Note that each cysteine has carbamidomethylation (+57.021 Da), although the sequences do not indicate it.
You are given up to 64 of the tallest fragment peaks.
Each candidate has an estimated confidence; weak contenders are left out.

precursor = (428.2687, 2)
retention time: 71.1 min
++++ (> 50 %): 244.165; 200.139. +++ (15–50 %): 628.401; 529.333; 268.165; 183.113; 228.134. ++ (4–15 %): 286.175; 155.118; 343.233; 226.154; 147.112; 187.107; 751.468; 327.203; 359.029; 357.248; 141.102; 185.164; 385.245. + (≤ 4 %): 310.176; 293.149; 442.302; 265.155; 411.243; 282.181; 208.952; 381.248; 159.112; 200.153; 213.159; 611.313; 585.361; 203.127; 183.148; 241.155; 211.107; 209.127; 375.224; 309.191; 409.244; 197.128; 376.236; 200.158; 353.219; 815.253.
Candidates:
1. NLVSVVPK - very strong, 99%
Modifications: none
Elemental formula: C39H70N10O11
Theoretical neutral mass: 854.5226 Da
Share of listed intensity explained: 80%
Backbone bonds with an ion: 6 of 7
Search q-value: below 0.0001
Organism: Bdellovibrio bacteriovorus
Precursor neutral mass: 854.523 Da
Explained peaks:
244.165	y2
200.139	a2
628.401	y6
529.333	y5
268.165	internal-VSV-H2O
228.134	b2
286.175	internal-VSV
343.233	y3
226.154	y2-H2O
147.112	y1
187.107	internal-VS
327.203	b3
185.164	internal-LV-CO
385.245	internal-VSVV
310.176	b3-NH3
442.302	y4
159.112	internal-VS-CO
213.159	internal-LV
211.107	b2-NH3
309.191	b3-H2O
197.128	internal-VP

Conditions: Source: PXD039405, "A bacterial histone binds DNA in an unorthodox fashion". Proteolysis: trypsin. MS2 fragmentation method: HCD.